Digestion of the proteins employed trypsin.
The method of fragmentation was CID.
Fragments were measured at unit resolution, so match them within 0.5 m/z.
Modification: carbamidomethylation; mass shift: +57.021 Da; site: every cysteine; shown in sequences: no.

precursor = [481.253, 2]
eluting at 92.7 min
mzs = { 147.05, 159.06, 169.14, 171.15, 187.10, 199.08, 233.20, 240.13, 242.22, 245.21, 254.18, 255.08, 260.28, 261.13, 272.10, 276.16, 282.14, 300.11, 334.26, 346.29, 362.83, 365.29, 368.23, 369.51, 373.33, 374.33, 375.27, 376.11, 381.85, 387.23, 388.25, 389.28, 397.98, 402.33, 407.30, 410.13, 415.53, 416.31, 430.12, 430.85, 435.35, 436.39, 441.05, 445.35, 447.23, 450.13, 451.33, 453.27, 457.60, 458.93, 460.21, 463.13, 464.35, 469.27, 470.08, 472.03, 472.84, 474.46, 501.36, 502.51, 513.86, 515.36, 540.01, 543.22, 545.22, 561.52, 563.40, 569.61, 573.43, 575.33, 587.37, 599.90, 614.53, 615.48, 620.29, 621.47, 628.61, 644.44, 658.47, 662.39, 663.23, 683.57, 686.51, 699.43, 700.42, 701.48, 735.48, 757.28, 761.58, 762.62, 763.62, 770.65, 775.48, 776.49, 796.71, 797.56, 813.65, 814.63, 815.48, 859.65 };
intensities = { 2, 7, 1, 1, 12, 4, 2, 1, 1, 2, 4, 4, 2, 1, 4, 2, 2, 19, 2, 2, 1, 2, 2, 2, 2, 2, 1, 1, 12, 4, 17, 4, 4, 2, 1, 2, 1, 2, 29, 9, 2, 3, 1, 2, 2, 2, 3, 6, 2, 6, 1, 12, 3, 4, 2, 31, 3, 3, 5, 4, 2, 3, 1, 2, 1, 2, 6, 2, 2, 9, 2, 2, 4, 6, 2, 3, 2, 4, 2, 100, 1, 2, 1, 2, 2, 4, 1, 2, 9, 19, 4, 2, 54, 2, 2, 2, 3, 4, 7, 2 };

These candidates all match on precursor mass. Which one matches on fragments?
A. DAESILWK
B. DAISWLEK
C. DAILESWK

Which one? B, DAISWLEK.

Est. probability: 99%
Fragment ions: y1 +K at 147.05, y3 +LE at 389.28, y4 +W at 575.33, y5 +S at 662.39, y6 +I at 775.48, y6^2 at 388.25, b2 +DA at 187.10, b3 +I at 300.11, b4 +S at 387.23, b7 +WLE at 815.48, y5-18 at 644.44, b3-18 at 282.14, precursor-18^2 at 472.03, y5 iso1 at 663.23, y6 iso1 at 776.49